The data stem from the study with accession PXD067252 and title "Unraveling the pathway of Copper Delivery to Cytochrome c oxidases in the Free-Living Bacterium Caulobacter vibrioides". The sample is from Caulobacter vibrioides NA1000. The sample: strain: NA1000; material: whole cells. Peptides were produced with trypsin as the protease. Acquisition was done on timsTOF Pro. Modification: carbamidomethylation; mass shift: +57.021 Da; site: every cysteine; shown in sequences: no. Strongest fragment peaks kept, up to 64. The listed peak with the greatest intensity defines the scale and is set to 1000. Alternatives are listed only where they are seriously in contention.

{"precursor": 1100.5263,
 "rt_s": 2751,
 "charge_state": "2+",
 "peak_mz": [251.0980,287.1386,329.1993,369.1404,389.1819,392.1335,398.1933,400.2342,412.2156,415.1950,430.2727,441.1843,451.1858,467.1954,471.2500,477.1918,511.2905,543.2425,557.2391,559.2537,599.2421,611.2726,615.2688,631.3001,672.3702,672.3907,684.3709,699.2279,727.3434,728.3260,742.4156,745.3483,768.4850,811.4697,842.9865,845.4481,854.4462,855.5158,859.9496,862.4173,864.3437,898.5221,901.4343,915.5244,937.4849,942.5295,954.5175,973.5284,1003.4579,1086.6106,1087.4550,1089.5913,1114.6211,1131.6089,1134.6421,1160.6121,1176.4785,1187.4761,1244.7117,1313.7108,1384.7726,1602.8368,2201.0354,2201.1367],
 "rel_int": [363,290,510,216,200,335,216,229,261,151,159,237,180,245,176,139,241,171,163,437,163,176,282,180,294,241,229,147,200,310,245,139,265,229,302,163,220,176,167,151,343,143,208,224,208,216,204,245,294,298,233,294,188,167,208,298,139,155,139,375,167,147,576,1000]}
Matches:
- STFMMEMVETASILTQAGPR (prob. 0.90)
Mods: none; Molecular formula: C93H154N24O31S3; Calculated monoisotopic mass: 2199.0374 Da; Mass error: +0.3 ppm; Intensity explained: 13%; Measured neutral mass: 2199.038 Da
Explained peaks:
y3	329.1993
y4	400.2342
b4	467.1954
y7	742.4156
y8	855.5158
y9	942.5295
y11	1114.6211
b10	1187.4761
y15	1602.8368